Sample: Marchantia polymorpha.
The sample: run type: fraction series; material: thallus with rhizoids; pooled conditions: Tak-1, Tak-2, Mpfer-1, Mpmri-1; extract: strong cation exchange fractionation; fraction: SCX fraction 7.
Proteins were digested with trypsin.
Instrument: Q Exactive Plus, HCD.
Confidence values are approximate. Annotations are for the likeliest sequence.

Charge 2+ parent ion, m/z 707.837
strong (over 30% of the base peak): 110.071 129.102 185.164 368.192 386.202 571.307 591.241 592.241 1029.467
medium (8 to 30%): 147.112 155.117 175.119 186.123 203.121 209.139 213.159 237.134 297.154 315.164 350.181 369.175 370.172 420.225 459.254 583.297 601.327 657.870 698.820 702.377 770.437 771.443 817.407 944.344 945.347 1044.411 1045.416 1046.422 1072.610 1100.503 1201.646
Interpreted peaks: y1-H2O+ at 129.102 | y1+ at 147.112 | b3-H2O+ at 297.154 | b3+ at 315.164 | b4-H2O+ at 368.192 | b4-NH3+ at 369.175 | b4+ at 386.202 | y3+ at 420.225 | y4+ at 583.297 | precursor-H2O++ at 698.820 | y8+ at 1029.467 | y9+ at 1100.503
Sequences that fit:
#1 EGKAPDAYYC(+57.02)LK - 99%
Molecular formula: C63H95N15O20S
Monoisotopic mass: 1413.6599 Da
Matched intensity: 41%
Stretches of unproven order: E1-K3, P5-Y8, C10-L11